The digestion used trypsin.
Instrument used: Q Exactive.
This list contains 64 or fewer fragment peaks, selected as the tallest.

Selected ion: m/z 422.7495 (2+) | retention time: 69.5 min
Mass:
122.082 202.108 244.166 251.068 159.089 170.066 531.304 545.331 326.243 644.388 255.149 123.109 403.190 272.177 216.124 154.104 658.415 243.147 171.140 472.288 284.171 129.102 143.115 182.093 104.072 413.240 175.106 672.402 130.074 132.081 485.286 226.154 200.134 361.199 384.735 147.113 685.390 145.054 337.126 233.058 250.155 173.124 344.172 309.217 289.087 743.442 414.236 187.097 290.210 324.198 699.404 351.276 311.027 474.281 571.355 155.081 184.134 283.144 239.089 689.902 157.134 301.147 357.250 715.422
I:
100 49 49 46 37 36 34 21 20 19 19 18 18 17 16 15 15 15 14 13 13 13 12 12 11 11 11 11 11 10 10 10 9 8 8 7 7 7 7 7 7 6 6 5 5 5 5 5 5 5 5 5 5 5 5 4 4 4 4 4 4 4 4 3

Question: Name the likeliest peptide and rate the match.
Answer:
1) WLSTLPK | 99%

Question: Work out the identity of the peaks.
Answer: 244.17: y2, 545.33: y5, 272.18: a2, 658.42: y6, 129.10: y1-H2O, 226.15: y2-H2O, 147.11: y1, 414.24: parent-NH3++, 357.25: y3
Further peaks fit a co-eluting peptide: QAIGIWR (2+, m/z 422.25): 361.20: y2, 474.28: y3, 531.30: y4, 644.39: y5, 715.42: y6